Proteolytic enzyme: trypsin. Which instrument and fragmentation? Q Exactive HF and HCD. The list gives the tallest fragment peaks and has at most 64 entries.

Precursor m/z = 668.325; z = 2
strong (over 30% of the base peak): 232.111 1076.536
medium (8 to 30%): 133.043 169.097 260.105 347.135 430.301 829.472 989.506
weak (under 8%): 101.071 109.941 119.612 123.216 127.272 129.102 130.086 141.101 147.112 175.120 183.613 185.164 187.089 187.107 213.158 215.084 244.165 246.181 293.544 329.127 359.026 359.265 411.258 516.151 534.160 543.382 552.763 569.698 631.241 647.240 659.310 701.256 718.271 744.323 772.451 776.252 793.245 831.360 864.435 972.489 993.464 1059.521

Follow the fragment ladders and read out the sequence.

The precursor, m/z 668.325 with charge state 2+, has neutral mass 1334.635 Da.

y series from the C-terminal end, starting value H2O + H+ (19.018):
y1 147.112: +128.094 = K
y2 246.181: +99.069 = V
y3 359.265: +113.084 = L/I
y4 430.301: +71.036 = A
y5 543.382: +113.081 = L/I
y7 772.451: +229.069 = a gap that could be D + N
y8 829.472: +57.021 = G
y9 989.506: +160.034 = C(+57.02)
y10 1076.536: +87.030 = S
Delta (MH+ - last y): 259.11 = a gap that could be C(+57.02) + V, or M + Q

b ladder as read from the N-terminus, with a proton (1.007) as the base:
b2 260.105: +259.098 = a gap that could be C(+57.02) + V, or M + Q
b3 347.135: +87.030 = S

These singly charged ions give only part of the sequence: [259.098 Da]SC[Carbamidomethyl]G[229.069 Da]LALVK. I and L are not distinguished.

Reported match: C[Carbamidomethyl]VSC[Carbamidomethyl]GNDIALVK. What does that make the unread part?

C[Carbamidomethyl]V accounts for the 259.098 gap (calc. 259.099).
ND accounts for the 229.069 gap (calc. 229.070).
Whole peptide: calculated 1334.632 Da, measured 1334.635.

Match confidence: 99%
Annotated peaks: 129.10 [y1-H2O+] | 130.09 [y1-NH3+] | 133.04 [a1+] | 147.11 [y1+] | 169.10 [VS-H2O internal] | 185.16 [LV-CO internal] | 187.11 [VS internal] | 213.16 [LV internal] | 232.11 [a2+] | 246.18 [y2+] | 260.11 [b2+] | 329.13 [b3-H2O+] | 347.14 [b3+] | 359.27 [y3+] | 430.30 [y4+] | 543.38 [y5+] | 659.31 [prec-H2O++] | 772.45 [y7+] | 829.47 [y8+] | 972.49 [y9-NH3+] | 989.51 [y9+] | 1059.52 [y10-NH3+] | 1076.54 [y10+]